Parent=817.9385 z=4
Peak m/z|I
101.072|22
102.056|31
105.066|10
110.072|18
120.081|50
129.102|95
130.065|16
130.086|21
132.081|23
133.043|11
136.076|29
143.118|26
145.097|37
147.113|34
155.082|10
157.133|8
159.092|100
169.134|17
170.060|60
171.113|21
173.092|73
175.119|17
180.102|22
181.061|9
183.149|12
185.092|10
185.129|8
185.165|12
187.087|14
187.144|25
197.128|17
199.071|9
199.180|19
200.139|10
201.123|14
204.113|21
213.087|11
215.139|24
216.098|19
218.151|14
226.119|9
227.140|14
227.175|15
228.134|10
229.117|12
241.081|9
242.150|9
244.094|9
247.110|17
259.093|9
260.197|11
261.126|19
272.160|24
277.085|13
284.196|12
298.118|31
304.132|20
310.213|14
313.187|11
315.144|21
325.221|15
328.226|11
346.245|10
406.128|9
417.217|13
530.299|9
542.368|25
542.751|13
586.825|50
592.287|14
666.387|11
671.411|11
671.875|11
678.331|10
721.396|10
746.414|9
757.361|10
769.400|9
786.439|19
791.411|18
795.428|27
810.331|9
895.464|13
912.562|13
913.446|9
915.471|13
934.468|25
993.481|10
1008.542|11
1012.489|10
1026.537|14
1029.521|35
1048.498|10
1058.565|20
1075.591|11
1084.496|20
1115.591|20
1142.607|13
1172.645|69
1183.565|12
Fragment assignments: 101.072 -> imm(Q); 102.056 -> imm(E); 129.102 -> y1-H2O; 130.086 -> y1-NH3; 133.043 -> imm(C(cam)); 145.097 -> a2; 147.113 -> y1; 155.082 -> b2-H2O; 159.092 -> imm(W); 173.092 -> b2; 260.197 -> y2; 272.160 -> b3; 304.132 -> M[Oxidation]VG internal; 417.217 -> LM[Oxidation]VG internal; 586.825 -> y11^2; 666.387 -> PPKTIE internal; 671.875 -> y13^2; 678.331 -> b12^2; 746.414 -> y6; 1058.565 -> y10-NH3; 1075.591 -> y10; 1172.645 -> y11
Peptide: TAVPPKTIEEC[Carbamidomethyl]EVILM[Oxidation]VGLPGSGKTQWALK
Conf.: 0.90
Molecular formula: C146H242N36O44S2 | Precursor error: +0.1 ppm | Matched intensity: 36% | Bonds covered: 9 of 29 | Source protein: Heterogeneous nuclear ribonucleoprotein U-like protein 2 (HNRNPUL2, Q1KMD3) | Location: 442-471 | Protein's organism: Homo sapiens

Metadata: The sample analysed here came from Homo sapiens. Experimental condition: material: peripheral blood mononuclear cells; treatment: inflammatory stimulation plus dexamethasone; extract: nuclear proteins; method: Q Exactive LC-MS/MS. The peptides come from proteins digested with trypsin. These are HCD spectra.